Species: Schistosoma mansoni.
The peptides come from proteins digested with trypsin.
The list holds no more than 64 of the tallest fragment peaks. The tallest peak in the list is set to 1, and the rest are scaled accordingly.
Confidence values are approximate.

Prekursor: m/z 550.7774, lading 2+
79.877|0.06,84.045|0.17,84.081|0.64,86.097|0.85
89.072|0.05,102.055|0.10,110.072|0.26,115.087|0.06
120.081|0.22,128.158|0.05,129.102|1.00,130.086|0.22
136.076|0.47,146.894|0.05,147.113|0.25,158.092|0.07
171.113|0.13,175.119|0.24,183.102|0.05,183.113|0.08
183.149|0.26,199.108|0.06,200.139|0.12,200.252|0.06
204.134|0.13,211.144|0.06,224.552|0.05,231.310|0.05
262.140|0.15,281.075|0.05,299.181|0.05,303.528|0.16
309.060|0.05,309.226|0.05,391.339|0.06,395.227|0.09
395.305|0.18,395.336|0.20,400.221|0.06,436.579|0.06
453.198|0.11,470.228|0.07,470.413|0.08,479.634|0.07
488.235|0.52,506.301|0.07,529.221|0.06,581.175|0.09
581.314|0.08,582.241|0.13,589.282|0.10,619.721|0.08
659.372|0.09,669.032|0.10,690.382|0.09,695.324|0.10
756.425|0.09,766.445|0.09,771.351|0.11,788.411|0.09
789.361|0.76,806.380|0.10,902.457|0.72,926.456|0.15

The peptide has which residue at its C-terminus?
K (lysine).

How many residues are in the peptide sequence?
10 residues in total.

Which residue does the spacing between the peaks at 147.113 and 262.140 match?
gap=115.027; residue=aspartate (D); residue mass=115.027

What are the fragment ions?
imm(E-H2O) (84.045); imm(K-NH3) (84.081); imm(L/I) (86.097); imm(E) (102.055); y1-H2O+ (129.102); y1-NH3+ (130.086); y1+ (147.113); a2+ (171.113); b2+ (199.108); y2+ (262.140); y4-H2O+ (470.228); y4+ (488.235); y5+ (589.282); y7-H2O+ (771.351); y7+ (789.361)

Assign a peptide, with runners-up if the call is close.
TPIAETPEDK, 99%

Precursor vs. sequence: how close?
m/z calculated: 550.7771. Resulting error: +0.5 ppm.